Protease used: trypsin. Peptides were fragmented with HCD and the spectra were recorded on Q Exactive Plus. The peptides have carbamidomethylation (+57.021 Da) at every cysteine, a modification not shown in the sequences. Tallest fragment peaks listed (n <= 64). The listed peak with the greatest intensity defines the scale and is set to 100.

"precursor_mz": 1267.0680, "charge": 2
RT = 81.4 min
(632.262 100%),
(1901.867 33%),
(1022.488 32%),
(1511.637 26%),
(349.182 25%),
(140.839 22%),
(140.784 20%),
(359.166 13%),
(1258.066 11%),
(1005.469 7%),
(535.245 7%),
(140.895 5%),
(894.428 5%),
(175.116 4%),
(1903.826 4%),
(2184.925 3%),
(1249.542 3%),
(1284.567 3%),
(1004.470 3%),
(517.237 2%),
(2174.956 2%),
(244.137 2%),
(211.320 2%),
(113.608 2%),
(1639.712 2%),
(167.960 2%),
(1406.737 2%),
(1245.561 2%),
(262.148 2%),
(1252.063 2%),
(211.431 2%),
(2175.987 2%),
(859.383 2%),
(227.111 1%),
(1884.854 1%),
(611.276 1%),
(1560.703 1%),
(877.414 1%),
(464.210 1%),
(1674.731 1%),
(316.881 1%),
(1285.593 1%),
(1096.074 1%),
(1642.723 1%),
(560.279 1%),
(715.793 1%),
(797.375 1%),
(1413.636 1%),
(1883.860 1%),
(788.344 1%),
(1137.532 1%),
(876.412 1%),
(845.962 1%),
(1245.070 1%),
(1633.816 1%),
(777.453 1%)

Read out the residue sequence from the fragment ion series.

The 2+ precursor ion, m/z 1267.0680, has neutral mass 2532.121 Da.

y ladder (C-terminus first), start = water + proton (19.018):
y1 175.116: +156.098 = R
y2 262.148: +87.032 = S
y3 349.182: +87.034 = S
y4 464.210: +115.028 = D
y5 611.276: +147.066 = F
y 797.375: +186.099 = maybe W, or S + V; order not shown
y 894.428: +97.053 = P
y 1022.488: +128.060 = Q
y 1137.532: +115.044 = D
y 1413.636: +276.104 = maybe E + F; order not shown
y 1560.703: +147.067 = F
y 1674.731: +114.028 = N
y 1901.867: +227.136 = maybe A + R, or L/I + N, or Q + V; order not shown
y 2174.956: +273.089 = a stretch that the mass alone does not identify
Difference between MH+ and the last y ion: 358.17 = a stretch that the mass alone does not identify

b series, read from the N-terminus, beginning at a proton (1.007):
b2 244.137: +243.130 = maybe D + K, or R + S; order not shown
b3 359.166: +115.029 = D
b5 517.237: +158.071 = maybe A + S, or G + T; order not shown
b6 632.262: +115.025 = maybe D
b 788.344: +156.082 = maybe R, or G + V; order not shown
b 859.383: +71.039 = A
b 1249.542: +390.159 = a stretch that the mass alone does not identify
b 1511.637: +262.095 = maybe D + F, or M + M; order not shown
b 1639.712: +128.075 = Q

Given the precursor mass, the b ion at 1249.542 and the y ion at 1413.636 break bonds that are 129.04 apart: E
Given the precursor mass, the b ion at 1249.542 and the y ion at 1137.532 break bonds that are 147.06 apart: F

Together the steps give <gap 243.130>D<gap 158.071><gap 115.025><gap 156.082>ANFEFDQP<gap 186.099>FDSSR, with each open stretch written as its mass.

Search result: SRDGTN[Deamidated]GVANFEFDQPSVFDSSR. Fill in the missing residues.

SR weighs 243.133, for the gap of 243.130.
GT weighs 158.069, for the gap of 158.071.
N[Deamidated] weighs 115.027, for the gap of 115.025.
GV weighs 156.090, for the gap of 156.082.
SV weighs 186.100, for the gap of 186.099.
Whole peptide: calculated 2532.115 Da, measured 2532.121.

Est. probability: 99%
Ions assigned: {"y1": 175.12, "y2": 262.15, "y3": 349.18, "y4": 464.21, "y5": 611.28, "y7": 797.38, "y8": 894.43, "y9": 1022.49, "y10": 1137.53, "y11": 1284.57, "y12": 1413.64, "y13": 1560.70, "y14": 1674.73, "y17": 1901.87, "y20": 2174.96, "b2": 244.14, "b3": 359.17, "b5": 517.24, "b6": 632.26, "b8": 788.34, "b9": 859.38, "b12": 1249.54, "b14": 1511.64, "b15": 1639.71, "b20": 2184.93, "y8-H2O": 876.41, "y8-NH3": 877.41, "y9-H2O": 1004.47, "y9-NH3": 1005.47, "y17-H2O": 1883.86, "y17-NH3": 1884.85, "b2-NH3": 227.11, "p-H2O(2+)": 1258.07}